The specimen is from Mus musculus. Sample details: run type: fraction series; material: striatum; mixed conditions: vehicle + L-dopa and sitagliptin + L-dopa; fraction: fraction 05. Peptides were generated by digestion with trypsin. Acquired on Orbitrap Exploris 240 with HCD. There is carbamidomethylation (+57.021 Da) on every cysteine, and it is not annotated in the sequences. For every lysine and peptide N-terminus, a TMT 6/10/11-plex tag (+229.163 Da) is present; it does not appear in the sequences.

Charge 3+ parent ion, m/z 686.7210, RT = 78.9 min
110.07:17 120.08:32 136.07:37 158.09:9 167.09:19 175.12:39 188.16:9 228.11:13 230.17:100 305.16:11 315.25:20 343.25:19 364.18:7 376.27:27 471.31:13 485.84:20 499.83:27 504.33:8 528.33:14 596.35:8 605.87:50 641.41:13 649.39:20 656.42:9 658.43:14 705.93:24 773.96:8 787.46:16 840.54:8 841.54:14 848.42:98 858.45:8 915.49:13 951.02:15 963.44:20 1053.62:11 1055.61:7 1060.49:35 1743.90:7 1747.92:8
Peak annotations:
175.12,y1 +R
848.42,y6
963.44,y7 +N(deam)
1060.49,y8 +P
858.45,y12²⁺
343.25,b1 +L
471.31,b2 +Q
528.33,b3 +G
641.41,b4 +L
499.83,b5²⁺ +K
605.87,b7²⁺ +PN(deam)
649.39,b8²⁺ +S
705.93,b9²⁺ +L
787.46,b10²⁺ +Y
158.09,y1-NH3
305.16,y2-NH3
315.25,a1
364.18,int(SLY)
656.42,int(QGLK)
120.08,imm(F)
136.07,imm(Y)
230.17,whole tag
Leading candidate: LQGLKPN(deam)SLYYFR, 0.99
Modified residues: deamidation on N7 | Precursor error: -14.7 ppm | Explained intensity: 74% | Bonds covered: 11 of 12 | Protein: Receptor-type tyrosine-protein phosphatase delta (Ptprd, Q64487) | Protein positions: 572-584 | Taxon: Mus musculus | Residues whose order the peaks leave open: Y11-F12